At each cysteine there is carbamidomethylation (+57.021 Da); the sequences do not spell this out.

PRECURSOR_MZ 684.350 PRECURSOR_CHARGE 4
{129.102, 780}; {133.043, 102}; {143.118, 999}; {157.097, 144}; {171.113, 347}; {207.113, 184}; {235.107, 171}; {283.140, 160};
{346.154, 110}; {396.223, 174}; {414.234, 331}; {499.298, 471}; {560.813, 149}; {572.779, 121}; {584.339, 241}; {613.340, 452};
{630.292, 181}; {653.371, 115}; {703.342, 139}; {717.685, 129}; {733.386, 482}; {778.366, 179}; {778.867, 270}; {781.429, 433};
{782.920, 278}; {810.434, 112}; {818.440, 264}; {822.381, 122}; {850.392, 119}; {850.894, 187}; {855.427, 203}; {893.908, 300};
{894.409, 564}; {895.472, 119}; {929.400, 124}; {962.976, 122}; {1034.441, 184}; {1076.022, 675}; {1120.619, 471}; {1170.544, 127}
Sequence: AVGDKLPECEAVCGKPKNPANPVQR, probability 0.99
Modified residues: only the fixed ones
Formula: C115H192N36O37S2
Theoretical neutral mass: 2733.3691 Da
Explained intensity: 72%
Order not fixed by the main ion series: A1-V2, G3-L6, P7-E8, C9-E10, G14-K15, P16-K17, P19-A20, P22-R25
Peak labels:
mz,ion
143.118,a2
129.102,internal-VG-CO
1076.022,y19 2+
733.386,y13 2+
499.298,y4
1120.619,y10
613.340,y5
781.429,y7
171.113,b2
414.234,internal-GDKL
782.920,y14 2+
818.440,y15 2+
584.339,b6
855.427,y23 3+
283.140,internal-NPA
560.813,y10 2+
157.097,internal-VG
717.685,y19 3+
1170.544,b11
962.976,y17 2+
895.472,y8
653.371,y12 2+
810.434,b8
346.154,internal-CGK
133.043,imm. C(cam)

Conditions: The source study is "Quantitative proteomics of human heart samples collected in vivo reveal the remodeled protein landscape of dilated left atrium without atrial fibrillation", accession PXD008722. Sampled organism(s): Homo sapiens. Conditions of this sample: material: right atrium biopsy; clinical group: mitral valve regurgitation; fraction: 9. Proteins were cut into peptides with trypsin. Setup: Q Exactive, HCD.